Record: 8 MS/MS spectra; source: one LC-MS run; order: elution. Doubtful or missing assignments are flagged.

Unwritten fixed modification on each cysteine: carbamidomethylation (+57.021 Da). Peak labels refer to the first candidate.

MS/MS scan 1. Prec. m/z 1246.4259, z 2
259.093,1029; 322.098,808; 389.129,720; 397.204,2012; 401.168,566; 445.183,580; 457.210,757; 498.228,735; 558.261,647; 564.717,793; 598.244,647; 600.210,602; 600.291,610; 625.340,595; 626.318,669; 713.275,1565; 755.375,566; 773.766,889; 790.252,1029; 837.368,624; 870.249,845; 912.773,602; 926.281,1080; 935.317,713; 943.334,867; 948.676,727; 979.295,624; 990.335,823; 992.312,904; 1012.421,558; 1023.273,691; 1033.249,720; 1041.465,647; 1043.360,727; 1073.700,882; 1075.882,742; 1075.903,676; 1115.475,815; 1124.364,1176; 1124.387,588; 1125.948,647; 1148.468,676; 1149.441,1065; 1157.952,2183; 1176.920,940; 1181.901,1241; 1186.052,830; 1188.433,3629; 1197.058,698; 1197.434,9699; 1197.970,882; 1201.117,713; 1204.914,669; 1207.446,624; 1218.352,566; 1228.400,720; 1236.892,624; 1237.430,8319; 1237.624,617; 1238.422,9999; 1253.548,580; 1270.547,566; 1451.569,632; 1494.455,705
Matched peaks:
- y3 +SYK, 397.204
- y17++, 1124.387
- y18++ +D, 1181.901
- b7, 926.281
- b6-H3PO4, 713.275
- b8-H3PO4, 943.334
- precursor-H3PO4++, 1197.434
Candidate: EDRENS(+79.97)DDT(+79.97)EEEEEEVSYK
Est. probability: 0.85
Runners-up: none in contention
Mass error: -4.0 ppm
Explained intensity: 21%
Bonds covered: 4 of 18
Observed mass: 2490.837 Da

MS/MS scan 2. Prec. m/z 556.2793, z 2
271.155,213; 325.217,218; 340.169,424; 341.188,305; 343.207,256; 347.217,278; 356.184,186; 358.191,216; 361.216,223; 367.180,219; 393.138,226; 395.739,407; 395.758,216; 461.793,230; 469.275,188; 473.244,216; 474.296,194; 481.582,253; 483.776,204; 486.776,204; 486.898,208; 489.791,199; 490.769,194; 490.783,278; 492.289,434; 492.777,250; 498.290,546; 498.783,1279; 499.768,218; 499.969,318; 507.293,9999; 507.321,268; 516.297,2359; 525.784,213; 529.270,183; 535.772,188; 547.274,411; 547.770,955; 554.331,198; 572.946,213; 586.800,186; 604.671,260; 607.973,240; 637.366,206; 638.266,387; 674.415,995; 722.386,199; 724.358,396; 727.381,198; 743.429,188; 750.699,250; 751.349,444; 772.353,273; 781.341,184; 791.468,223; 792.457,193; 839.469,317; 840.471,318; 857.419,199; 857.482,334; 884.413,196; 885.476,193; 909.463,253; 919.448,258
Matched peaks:
- y3 +SVR, 361.216
- y4 +L, 474.296
- y6 +SL, 674.415
- b2 +RN, 271.155
- b5 +S(+79.97)SL, 638.266
- b6 +L, 751.349
- y3-H2O, 343.207
- y7-H3PO4, 743.429
- y8-H3PO4, 857.482
- b3-H3PO4, 340.169
- b6-H2O++, 367.180
- b8-H3PO4, 839.469
- b8-H2O, 919.448
- precursor-H3PO4++, 507.293
- precursor-H2O++, 547.274
- precursor-NH3++, 547.770
- b8-H3PO4 isotope, 840.471
Candidate: RNS(+79.97)SLLSVR
Est. probability: 0.99
Runners-up: none in contention
Mass error: -9.6 ppm
Explained intensity: 53%
Bonds covered: 4 of 8
Observed mass: 1110.544 Da

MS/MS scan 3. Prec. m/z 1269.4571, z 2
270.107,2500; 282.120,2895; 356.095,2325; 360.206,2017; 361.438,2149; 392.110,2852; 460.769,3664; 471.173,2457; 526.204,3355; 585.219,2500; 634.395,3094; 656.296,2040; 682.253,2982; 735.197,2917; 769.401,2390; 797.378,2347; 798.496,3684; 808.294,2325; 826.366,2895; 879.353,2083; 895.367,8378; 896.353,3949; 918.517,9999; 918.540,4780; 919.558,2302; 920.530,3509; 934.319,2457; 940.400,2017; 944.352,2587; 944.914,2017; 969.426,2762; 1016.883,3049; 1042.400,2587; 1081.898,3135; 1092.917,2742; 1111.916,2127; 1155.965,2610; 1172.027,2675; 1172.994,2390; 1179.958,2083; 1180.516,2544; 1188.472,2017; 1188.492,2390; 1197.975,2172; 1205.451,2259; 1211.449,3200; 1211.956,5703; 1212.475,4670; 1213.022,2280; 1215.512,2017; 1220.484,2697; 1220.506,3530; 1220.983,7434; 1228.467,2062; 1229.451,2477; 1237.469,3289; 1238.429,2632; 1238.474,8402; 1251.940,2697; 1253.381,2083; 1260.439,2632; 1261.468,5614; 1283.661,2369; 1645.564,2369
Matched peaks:
- y4, 526.204
- y8, 895.367
- y9 +M(+15.99), 1042.400
- y10 +W, 1228.467
- y17++, 1016.883
- b8, 934.319
- y8-H3PO4, 797.378
- y10-NH3, 1211.449
- y20-H3PO4++, 1155.965
- precursor-H3PO4++, 1220.484
- precursor-H2O++, 1260.439
- precursor-H3PO4++ isotope, 1220.983
Candidate: ECSEFGHSDTCWM(+15.99)PGQSS(+79.97)PSR
Est. probability: 0.45
Runners-up: ECSEFGHSDTCWM(+15.99)PGQSSPS(+79.97)R (0.35); ECSEFGHSDTCWM(+15.99)PGQS(+79.97)SPSR (0.10)
Observed mass: 2536.900 Da

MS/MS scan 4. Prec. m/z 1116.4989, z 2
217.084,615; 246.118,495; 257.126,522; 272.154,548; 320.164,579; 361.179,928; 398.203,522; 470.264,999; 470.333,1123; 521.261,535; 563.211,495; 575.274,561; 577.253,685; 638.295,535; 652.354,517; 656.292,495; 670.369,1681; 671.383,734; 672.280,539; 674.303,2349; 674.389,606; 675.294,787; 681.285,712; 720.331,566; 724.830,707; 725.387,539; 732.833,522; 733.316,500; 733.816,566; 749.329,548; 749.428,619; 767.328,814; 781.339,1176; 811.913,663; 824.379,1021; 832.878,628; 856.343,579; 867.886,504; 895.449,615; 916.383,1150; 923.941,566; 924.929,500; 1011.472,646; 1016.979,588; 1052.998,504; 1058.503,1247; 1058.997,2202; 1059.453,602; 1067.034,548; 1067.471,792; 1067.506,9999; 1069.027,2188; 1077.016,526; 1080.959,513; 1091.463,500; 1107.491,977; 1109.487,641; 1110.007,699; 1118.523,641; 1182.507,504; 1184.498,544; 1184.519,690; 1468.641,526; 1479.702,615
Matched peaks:
- y3 +GER, 361.179
- y5 +SE, 577.253
- y6 +P, 674.303
- y10, 1182.507
- y13++ +PAN, 732.833
- y16++ +SLS(+79.97), 916.383
- y6-H2O, 656.292
- y12-H2O++, 675.294
- y14-H3PO4++, 767.328
- y17-H3PO4++, 923.941
- b5-H2O, 470.264
- b7-H3PO4, 670.369
- precursor-H3PO4++, 1067.506
- precursor-H2O++, 1107.491
Candidate: LSSLSLS(+79.97)PANHENQPSEGER
Est. probability: 0.70
Runners-up: LSSLS(+79.97)LSPANHENQPSEGER (0.15)
Observed mass: 2230.983 Da

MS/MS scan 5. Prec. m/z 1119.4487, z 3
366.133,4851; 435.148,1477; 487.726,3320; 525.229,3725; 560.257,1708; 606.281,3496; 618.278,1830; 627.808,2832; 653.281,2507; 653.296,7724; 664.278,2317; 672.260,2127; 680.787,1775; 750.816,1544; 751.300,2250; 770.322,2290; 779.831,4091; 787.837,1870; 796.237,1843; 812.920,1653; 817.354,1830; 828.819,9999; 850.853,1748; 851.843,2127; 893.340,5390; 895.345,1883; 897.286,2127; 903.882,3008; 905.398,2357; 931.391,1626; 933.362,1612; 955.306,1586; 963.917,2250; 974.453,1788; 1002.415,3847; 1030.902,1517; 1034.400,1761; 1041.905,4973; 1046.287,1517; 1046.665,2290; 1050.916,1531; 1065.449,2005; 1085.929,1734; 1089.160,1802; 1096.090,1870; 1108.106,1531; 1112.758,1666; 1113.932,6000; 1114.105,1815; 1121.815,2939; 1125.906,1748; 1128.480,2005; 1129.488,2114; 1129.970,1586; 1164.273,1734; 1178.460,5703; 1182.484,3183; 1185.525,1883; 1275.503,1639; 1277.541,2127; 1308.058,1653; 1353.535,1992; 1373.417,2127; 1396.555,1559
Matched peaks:
- y6, 606.281
- y10, 974.453
- y10++, 487.726
- y13++ +SDS(+79.97), 672.260
- y16++ +PTD, 828.819
- y17++ +E, 893.340
- y20++ +PEA, 1041.905
- y22++ +GS, 1113.932
- b6, 525.229
- b7 +Q, 653.296
- b10 +YDA, 1002.415
- y14-H3PO4++, 680.787
- y16-H3PO4++, 779.831
Candidate: (-17.03)-QPGSTAQYDAGAGSPEAEPTDSDS(+79.97)PPSSSADASR
Est. probability: 0.65
Runners-up: (-17.03)-QPGSTAQYDAGAGSPEAEPTDS(+79.97)DSPPSSSADASR (0.20)
Observed mass: 3355.324 Da

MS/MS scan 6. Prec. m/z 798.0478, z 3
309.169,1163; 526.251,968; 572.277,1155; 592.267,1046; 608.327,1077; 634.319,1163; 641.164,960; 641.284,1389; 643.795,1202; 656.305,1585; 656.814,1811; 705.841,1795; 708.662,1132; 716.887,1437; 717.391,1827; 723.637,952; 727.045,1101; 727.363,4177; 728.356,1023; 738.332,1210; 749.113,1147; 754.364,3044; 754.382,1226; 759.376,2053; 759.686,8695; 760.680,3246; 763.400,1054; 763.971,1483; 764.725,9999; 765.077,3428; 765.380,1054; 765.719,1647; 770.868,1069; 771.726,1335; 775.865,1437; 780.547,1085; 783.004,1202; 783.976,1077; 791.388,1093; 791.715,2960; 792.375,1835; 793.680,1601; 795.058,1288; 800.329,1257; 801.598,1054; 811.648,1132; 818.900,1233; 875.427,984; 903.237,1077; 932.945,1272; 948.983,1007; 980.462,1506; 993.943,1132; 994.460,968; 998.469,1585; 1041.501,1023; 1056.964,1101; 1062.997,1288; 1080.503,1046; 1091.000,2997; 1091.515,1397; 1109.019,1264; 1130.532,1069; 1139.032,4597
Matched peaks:
- y10, 1080.503
- y18++, 998.469
- y19++ +E, 1062.997
- b7, 754.364
- precursor-H3PO4+++, 765.380
- precursor-NH3+++, 792.375
- precursor-H3PO4+++ isotope, 765.719
Candidate: VPAELDEVGSWEEVS(+79.97)PATAAVR
Est. probability: 0.45
Runners-up: VPAELDEVGSWEEVSPAT(+79.97)AAVR (0.10)
Observed mass: 2391.122 Da

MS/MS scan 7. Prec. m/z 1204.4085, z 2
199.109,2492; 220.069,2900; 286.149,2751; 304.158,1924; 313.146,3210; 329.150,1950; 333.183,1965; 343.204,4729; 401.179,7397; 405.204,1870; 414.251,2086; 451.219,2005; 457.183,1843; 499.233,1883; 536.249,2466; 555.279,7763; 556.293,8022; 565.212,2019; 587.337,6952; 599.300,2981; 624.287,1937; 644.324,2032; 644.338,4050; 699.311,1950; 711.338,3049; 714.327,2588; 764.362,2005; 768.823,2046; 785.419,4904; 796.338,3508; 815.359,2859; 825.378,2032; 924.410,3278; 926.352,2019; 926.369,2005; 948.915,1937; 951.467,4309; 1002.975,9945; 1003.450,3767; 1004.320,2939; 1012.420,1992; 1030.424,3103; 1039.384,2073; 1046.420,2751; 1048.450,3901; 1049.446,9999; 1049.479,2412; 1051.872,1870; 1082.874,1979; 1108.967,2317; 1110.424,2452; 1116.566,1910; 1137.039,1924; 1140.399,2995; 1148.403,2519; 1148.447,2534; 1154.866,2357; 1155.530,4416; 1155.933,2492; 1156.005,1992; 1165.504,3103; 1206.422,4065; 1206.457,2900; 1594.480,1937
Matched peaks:
- y3 +APR, 343.204
- y4 +A, 414.251
- y6 +TE, 644.338
- y8 +S(+79.97)D, 926.369
- y16++, 1004.320
- y18++ +WD, 1154.866
- b2 +VW, 286.149
- b3 +D, 401.179
- y10-H3PO4, 1110.424
Candidate: VWDYNYDDES(+79.97)DS(+79.97)DTEAAPR
Est. probability: 0.40
Runners-up: VWDYNY(+79.97)DDESDS(+79.97)DTEAAPR (0.25); VWDY(+79.97)NYDDESDS(+79.97)DTEAAPR (0.05); VWDY(+79.97)NY(+79.97)DDESDSDTEAAPR (0.05)
Observed mass: 2406.802 Da

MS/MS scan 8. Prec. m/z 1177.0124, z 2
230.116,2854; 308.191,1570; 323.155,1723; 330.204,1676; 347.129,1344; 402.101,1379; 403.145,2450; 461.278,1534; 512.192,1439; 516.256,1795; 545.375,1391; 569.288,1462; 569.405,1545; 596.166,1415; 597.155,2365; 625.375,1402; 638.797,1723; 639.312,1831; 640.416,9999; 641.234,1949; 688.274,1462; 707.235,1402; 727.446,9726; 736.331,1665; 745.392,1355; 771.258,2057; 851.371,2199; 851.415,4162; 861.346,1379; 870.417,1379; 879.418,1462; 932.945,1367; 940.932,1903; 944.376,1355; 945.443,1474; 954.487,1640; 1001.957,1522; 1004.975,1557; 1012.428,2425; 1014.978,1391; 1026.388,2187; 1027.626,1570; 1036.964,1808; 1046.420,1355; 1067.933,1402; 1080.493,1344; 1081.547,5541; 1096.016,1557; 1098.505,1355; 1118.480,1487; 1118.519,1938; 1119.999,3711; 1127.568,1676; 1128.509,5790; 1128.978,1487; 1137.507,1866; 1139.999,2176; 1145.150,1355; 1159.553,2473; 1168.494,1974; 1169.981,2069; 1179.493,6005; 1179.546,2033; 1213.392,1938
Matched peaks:
- y6, 640.416
- y7 +S, 727.446
- y18++, 879.418
- b5, 596.166
- b12, 1213.392
- y18-H2O++, 870.417
- precursor-NH3++, 1168.494
Candidate: S(+79.97)PSDEGPGSM(+15.99)GDDGQLSPGVLVR
Est. probability: 0.60
Runners-up: none in contention
Observed mass: 2352.010 Da

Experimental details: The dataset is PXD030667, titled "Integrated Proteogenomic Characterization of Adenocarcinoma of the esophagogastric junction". Species sampled: Homo sapiens. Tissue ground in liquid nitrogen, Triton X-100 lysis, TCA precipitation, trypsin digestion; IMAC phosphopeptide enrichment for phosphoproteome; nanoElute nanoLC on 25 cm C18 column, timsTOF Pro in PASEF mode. Proteolysis was carried out with trypsin.